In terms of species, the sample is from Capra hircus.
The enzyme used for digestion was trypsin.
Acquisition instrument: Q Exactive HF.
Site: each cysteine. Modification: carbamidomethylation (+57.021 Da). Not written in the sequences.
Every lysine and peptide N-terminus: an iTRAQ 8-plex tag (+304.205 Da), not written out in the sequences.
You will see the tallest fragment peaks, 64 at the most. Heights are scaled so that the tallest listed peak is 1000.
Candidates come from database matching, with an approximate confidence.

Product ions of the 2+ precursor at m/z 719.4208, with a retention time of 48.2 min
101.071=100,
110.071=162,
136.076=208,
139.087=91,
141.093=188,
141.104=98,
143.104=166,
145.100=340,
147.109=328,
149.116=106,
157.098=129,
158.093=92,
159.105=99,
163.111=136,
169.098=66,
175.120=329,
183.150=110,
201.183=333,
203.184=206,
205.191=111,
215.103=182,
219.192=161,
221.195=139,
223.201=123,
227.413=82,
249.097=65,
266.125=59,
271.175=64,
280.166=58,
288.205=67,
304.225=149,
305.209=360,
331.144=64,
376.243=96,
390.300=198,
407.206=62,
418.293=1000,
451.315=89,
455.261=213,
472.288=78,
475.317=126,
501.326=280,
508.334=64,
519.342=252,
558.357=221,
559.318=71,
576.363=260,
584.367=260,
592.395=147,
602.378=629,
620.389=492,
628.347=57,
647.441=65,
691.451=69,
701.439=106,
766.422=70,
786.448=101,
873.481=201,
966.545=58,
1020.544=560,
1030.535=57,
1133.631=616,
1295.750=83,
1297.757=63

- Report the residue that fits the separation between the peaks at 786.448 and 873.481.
  Taking the difference yields 87.033, in agreement with serine (S), residue mass 87.032.

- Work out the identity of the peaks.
  y(1) +R = 175.120 | y(2) +L = 288.205 | y(4) +PS = 472.288 | y(5) +S = 559.318 | y(5)++ = 280.166 | y(8) +GGL = 786.448 | y(9) +S = 873.481 | y(10) +F = 1020.544 | b(1) +I = 418.293 | b(7) = 966.545 | y(1)-NH3 = 158.093 | y(2)-NH3 = 271.175 | y(4)-NH3 = 455.261 | a(1) = 390.300

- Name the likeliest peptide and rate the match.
  1. IFSGGLSPSLR (prob. 99%)

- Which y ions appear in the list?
  y1, y2, y4, y5, y8, y9 and y10.

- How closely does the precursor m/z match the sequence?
  The error is -1.6 ppm, given a calculated m/z of 719.4220.